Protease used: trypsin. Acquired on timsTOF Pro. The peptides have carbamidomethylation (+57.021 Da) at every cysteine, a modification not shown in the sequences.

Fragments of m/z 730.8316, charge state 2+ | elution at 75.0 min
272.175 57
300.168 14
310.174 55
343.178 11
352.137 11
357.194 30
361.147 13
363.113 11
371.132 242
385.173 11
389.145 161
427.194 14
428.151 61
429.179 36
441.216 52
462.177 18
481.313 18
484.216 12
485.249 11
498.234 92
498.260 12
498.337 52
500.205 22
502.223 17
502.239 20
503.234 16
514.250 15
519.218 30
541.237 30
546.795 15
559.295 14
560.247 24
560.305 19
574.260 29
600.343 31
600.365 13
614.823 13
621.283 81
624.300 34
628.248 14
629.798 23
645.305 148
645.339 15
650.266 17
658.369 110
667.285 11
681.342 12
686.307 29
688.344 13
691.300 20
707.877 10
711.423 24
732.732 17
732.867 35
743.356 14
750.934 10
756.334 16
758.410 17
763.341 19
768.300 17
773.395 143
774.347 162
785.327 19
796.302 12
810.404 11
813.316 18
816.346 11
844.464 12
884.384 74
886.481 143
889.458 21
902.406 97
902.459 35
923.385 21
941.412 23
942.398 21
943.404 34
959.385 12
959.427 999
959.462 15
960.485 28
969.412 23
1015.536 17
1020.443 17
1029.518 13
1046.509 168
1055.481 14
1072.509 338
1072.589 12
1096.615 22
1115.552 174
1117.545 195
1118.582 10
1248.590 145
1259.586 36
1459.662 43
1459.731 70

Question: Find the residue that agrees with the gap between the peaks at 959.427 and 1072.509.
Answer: Taking the difference yields 113.082, in agreement with leucine or isoleucine (L/I), residue mass 113.084.

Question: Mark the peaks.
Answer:
y2 +YK: 310.174
y3 +M: 441.216
y4 +G: 498.234
y5 +F: 645.305
y6 +E: 774.347
y7 +Q: 902.406
y8 +G: 959.427
y9 +I: 1072.509
y10++ +W: 629.798
b3 +DSW: 389.145
b4 +I: 502.223
b7 +GQE: 816.346
b9 +FG: 1020.443
y6-H2O: 756.334
y8-H2O: 941.412
y8-NH3: 942.398
y9-NH3: 1055.481
y10-NH3++: 621.283
b3-H2O: 371.132
b4-H2O: 484.216
b5-H2O: 541.237
a3: 361.147
internal WI-CO: 272.175
internal WI: 300.168
internal WIGQ: 485.249

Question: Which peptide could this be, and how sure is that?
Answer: DSWIGQEFGMYK - 99%
Likely also present: VLMACLDCPLLR (2+, m/z 730.88): y4 498.337, y5 658.369, y6 773.395, y7 886.481, y8 1046.509, y9 1117.545, y10 1248.590